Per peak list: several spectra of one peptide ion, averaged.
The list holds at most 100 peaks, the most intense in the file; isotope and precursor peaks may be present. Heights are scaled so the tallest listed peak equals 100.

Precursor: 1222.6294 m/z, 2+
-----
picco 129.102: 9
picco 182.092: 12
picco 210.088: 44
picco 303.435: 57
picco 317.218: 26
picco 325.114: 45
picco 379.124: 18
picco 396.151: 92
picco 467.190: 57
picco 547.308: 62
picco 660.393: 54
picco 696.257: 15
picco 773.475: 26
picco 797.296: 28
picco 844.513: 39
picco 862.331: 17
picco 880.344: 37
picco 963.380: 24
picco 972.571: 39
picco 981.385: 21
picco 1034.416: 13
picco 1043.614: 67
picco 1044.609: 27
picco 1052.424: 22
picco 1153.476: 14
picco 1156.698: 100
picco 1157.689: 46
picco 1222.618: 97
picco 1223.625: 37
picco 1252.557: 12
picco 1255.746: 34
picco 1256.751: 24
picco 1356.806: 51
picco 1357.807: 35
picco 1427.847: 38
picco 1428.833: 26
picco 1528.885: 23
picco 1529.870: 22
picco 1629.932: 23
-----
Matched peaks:
  1156.698 y11
  1222.618 p²⁺
  1043.614 y10
  547.308 y5
  660.393 y6
  1356.806 y13
  1157.689 y11 iso1
  972.571 y9
  844.513 y8
  1427.847 y14
  1357.807 y13 iso1
  1255.746 y12
  797.296 b9-H2O
  1044.609 y10 iso1
  317.218 y3
  773.475 y7
  1428.833 y14 iso1
  1256.751 y12 iso1
  1629.932 y16
  1528.885 y15
  1529.870 y15 iso1
  129.102 y1-H2O
Rank 1: ANDAAGDGT(+42.01)TTATVLAQAIITEGLK, very strong
Mods: acetylation on T9
Chemical formula: C103H174N28O40
Calculated monoisotopic mass: 2443.2442 Da
From protein: Chaperonin GroEL (groEL, P0A6F5)
Organism: Escherichia coli

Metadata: The sample is from Escherichia coli. Fragmentation mode: HCD.